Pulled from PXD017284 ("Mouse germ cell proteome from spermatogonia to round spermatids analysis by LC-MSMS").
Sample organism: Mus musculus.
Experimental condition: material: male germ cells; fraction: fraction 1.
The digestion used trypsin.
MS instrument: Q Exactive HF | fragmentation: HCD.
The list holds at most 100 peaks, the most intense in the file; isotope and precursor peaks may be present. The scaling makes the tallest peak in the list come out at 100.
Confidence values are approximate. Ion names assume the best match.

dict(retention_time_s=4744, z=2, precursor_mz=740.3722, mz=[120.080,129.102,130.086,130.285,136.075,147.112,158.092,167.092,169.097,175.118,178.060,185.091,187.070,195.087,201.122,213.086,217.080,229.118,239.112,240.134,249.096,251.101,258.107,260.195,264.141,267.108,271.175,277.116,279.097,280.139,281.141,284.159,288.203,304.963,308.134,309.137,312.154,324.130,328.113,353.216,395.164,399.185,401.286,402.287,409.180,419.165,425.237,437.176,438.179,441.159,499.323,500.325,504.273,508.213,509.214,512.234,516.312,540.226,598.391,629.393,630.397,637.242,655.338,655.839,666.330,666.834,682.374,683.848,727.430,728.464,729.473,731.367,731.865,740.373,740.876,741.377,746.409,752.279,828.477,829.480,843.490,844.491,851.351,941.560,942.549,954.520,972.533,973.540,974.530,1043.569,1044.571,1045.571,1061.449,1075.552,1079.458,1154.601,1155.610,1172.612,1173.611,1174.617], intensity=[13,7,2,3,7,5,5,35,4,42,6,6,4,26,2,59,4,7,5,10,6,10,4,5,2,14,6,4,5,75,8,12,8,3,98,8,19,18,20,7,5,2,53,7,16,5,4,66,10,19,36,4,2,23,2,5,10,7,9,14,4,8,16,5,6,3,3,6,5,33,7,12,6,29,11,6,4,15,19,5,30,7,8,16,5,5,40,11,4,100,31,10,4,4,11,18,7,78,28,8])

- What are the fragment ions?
  175.118 = y1, 288.203 = y2, 401.286 = y3, 516.312 = y4, 629.393 = y5, 728.464 = y6, 843.490 = y7, 972.533 = y8, 1043.569 = y9, 1172.612 = y10, 655.338 = y11²⁺, 683.848 = y12²⁺, 308.134 = b3, 437.176 = b4, 508.213 = b5, 752.279 = b7, 851.351 = b8, 1079.458 = b10, 158.092 = y1-NH3, 271.175 = y2-NH3, 954.520 = y8-H2O, 1154.601 = y10-H2O, 419.165 = b4-H2O, 1061.449 = b10-H2O, 280.139 = a3, 409.180 = a4, 731.367 = prec-H2O²⁺, 740.373 = prec²⁺, 167.092 = int GH-CO, 195.087 = int GH, 201.122 = int LD-CO, 229.118 = int LD, 239.112 = int HE-CO, 249.096 = int HE-H2O, 267.108 = int HE, 324.130 = int GHE, 395.164 = int GHEA, 281.141 = a3 13C, 309.137 = b3 13C, 402.287 = y3 13C, 438.179 = b4 13C, 509.214 = b5 13C, 630.397 = y5 13C, 655.839 = y11²⁺ 13C, 729.473 = y6 13C, 731.865 = prec-H2O²⁺ 13C, 740.876 = prec²⁺ 13C, 741.377 = prec²⁺ 13C2, 844.491 = y7 13C, 973.540 = y8 13C, 1044.571 = y9 13C, 1045.571 = y9 13C2, 1155.610 = y10-H2O 13C, 1173.611 = y10 13C, 1174.617 = y10 13C2

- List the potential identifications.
  (ac)-AGHEAEDVLDILR
Chance of being right: 0.99
Other contenders: none

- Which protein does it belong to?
  Potassium channel tetramerisation domain containing 18 (Kctd18, E0CZ26), residues 14 to 26 (shared; other genes: 1).

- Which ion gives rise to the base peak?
  The ion y9 gives the peak at m/z 1043.569; it corresponds to the last 9 residues (AEDVLDILR), charge 1+.

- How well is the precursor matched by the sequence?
  The theoretical m/z is 740.3755, which gives an error of -4.5 ppm.